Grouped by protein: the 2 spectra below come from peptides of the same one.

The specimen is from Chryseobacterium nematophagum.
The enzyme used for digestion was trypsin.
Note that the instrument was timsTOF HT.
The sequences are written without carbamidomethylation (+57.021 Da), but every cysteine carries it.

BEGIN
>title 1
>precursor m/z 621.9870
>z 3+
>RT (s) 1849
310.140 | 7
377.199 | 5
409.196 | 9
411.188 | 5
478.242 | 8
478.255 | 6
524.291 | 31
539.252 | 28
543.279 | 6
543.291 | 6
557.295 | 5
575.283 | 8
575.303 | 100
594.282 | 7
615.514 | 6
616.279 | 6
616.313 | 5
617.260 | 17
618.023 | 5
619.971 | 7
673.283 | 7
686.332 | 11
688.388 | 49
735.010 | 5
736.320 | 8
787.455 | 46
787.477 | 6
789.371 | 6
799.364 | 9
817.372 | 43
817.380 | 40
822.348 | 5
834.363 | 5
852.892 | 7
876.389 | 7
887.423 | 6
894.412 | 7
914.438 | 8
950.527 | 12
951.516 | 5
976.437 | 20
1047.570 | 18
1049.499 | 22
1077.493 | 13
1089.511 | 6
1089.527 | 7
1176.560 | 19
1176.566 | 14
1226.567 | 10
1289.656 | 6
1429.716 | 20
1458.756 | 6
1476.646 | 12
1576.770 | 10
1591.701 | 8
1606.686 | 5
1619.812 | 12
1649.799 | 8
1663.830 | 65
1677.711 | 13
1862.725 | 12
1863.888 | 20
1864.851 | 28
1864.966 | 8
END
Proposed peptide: VTPHHGGMPYVLPTETK
Conf.: 0.99
Alternatives: none in contention
Interpreted peaks: {"377.199": "y3", "478.255": "y4", "575.303": "y5", "688.388": "y6", "787.455": "y7", "950.527": "y8", "1047.570": "y9", "524.291": "y9++", "1429.716": "y13", "1663.830": "y15", "686.332": "b7", "817.380": "b8", "409.196": "b8++", "914.438": "b9", "1077.493": "b10", "539.252": "b10++", "1176.560": "b11", "1289.656": "b12", "557.295": "y5-H2O", "799.364": "b8-H2O", "1049.499": "a10", "616.313": "parent-NH3+++", "617.260": "PHHGGM internal"}

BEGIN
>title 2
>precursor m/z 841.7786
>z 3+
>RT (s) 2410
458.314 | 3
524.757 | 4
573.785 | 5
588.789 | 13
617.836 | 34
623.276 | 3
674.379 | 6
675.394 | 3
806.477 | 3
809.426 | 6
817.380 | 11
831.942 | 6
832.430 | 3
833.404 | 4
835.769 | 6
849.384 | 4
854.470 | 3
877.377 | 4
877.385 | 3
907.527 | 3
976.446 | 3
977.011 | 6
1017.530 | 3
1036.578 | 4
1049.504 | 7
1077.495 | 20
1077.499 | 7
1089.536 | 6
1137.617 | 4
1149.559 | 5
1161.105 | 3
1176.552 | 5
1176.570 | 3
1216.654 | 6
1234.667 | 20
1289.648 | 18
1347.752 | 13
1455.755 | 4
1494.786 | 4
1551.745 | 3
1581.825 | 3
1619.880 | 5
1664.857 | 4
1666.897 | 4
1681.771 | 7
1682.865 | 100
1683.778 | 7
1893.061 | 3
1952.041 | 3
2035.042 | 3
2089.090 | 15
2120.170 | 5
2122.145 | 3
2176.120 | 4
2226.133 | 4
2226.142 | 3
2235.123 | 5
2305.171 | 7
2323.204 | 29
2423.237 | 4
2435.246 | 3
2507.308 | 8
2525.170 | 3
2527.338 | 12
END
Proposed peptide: VTPHHGGMPYVLPTETKEFLAAK
Conf.: 0.99
Alternatives: none in contention
Interpreted peaks: {"806.477": "y7", "907.527": "y8", "1036.578": "y9", "1137.617": "y10", "1234.667": "y11", "617.836": "y11++", "1347.752": "y12", "674.379": "y12++", "1952.041": "y18", "2089.090": "y19", "2226.142": "y20", "2323.204": "y21", "817.380": "b8", "1077.495": "b10", "1176.570": "b11", "588.789": "b11++", "1289.648": "b12", "2235.123": "b20", "1216.654": "y11-H2O", "2305.171": "y21-H2O", "1049.504": "a10", "835.769": "parent-H2O+++"}

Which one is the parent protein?
Dipeptidase (D1632_11860, A0A3M7L6U5).

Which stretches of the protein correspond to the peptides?
VTPHHGGMPYVLPTETK (363-379), VTPHHGGMPYVLPTETKEFLAAK (363-385).

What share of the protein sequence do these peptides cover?
They cover 5% of the protein, 23 of its 459 residues.